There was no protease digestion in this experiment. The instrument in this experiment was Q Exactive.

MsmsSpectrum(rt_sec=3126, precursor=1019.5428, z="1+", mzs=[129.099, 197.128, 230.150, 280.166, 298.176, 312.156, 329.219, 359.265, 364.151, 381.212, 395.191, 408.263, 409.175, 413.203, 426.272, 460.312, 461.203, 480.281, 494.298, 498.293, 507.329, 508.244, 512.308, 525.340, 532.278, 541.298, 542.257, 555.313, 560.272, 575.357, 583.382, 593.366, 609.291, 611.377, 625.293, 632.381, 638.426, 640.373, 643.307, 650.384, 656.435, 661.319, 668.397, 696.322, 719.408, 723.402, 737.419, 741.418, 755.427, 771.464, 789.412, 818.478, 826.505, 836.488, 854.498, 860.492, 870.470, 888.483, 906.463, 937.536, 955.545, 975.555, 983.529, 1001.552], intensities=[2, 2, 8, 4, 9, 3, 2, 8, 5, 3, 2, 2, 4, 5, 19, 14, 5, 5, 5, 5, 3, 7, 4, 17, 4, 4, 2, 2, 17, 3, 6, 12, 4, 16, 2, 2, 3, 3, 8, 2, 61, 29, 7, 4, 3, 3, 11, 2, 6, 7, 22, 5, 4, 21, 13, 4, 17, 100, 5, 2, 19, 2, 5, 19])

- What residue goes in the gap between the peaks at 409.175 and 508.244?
  With a residue mass of 99.068, valine (V) matches the gap of 99.069.

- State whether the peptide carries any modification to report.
  Yes. Modification entry: oxidation on M10.

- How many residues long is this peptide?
  Number of residues: 10.

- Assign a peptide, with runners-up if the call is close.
  LPLSTVGSVM[Oxidation] 0.90

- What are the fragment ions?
  * 836.488 = b9-H2O
* 955.545 = p-CH4SO
* 611.377 = b6
* 854.498 = b9
* 593.366 = b6-H2O
* 737.419 = b8-H2O
* 298.176 = internal PLS
* 668.397 = b7
* 508.244 = y5
* 583.382 = a6
* 755.427 = b8
* 498.293 = internal PLSTV
* 906.463 = y9
* 494.298 = b5-H2O
* 609.291 = y6
* 696.322 = y7
* 826.505 = a9
* 512.308 = b5
* 280.166 = internal PLS-H2O
* 409.175 = y4
* 650.384 = b7-H2O
* 555.313 = internal PLSTVG
Likely co-fragmented peptide: TFDPVTKVL (1+), giving y3 359.265, b3 364.151, y4 460.312, b4 461.203, b5 560.272, y6 656.435, b6 661.319, y7 771.464, b7 789.412, b8 888.483